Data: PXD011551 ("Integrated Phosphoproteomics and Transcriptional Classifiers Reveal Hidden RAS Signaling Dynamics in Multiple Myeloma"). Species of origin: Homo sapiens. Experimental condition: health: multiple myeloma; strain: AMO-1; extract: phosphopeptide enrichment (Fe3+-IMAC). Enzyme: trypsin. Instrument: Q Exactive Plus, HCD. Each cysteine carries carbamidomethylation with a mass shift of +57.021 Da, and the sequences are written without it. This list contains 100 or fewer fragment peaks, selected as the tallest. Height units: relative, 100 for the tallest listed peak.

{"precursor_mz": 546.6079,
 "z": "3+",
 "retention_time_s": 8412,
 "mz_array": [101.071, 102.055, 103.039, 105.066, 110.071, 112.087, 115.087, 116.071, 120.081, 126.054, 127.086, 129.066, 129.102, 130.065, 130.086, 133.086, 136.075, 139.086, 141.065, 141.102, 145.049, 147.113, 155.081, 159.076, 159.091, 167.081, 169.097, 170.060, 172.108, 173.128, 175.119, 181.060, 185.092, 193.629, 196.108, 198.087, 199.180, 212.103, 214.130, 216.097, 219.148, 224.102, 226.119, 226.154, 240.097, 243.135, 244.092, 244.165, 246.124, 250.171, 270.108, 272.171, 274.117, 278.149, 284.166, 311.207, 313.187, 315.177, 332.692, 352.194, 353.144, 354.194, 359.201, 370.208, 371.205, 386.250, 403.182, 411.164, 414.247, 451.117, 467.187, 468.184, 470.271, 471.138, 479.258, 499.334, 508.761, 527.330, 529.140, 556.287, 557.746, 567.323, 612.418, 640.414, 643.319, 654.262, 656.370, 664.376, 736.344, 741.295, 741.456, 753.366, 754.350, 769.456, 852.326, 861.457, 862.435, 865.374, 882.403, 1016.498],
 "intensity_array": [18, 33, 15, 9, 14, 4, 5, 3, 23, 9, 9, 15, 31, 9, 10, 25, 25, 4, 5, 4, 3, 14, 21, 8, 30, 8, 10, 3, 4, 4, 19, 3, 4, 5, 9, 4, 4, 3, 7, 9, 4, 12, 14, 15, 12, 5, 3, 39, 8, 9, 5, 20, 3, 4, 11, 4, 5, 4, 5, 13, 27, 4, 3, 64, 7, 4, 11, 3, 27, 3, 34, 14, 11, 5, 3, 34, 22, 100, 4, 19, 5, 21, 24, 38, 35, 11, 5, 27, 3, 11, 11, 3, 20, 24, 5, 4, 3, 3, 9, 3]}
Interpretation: GRTVIIEQSWGS(ph)PK
Confidence: 99%
PTMs: phosphorylation on S12; Chemical formula: C69H113N20O24P; Theoretical neutral mass: 1636.7974 Da; Precursor error: +2.7 ppm; Intensity explained: 49%; Bonds covered: 12 of 13; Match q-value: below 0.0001; Protein match: 60 kDa heat shock protein, mitochondrial (HSPD1, P10809); Residues: 59-72; Taxon: Homo sapiens; Residues whose order the peaks leave open: G1-R2
Peaks accounted for: imm Q 101.071 | imm E 102.055 | imm R-NH3 112.087 | y1-H2O 129.102 | y1-NH3 130.086 | y1 147.113 | imm W 159.091 | b2 214.130 | y2-H2O 226.154 | y2 244.165 | y3-H3PO4 313.187 | b3 315.177 | y4-H3PO4 370.208 | a4 386.250 | y3 411.164 | b4 414.247 | y4 468.184 | a5 499.334 | b5 527.330 | y5-H3PO4 556.287 | a6 612.418 | b6 640.414 | y6-H3PO4 643.319 | y5 654.262 | y6 741.295 | a7 741.456 | b7 769.456 | y7-NH3 852.326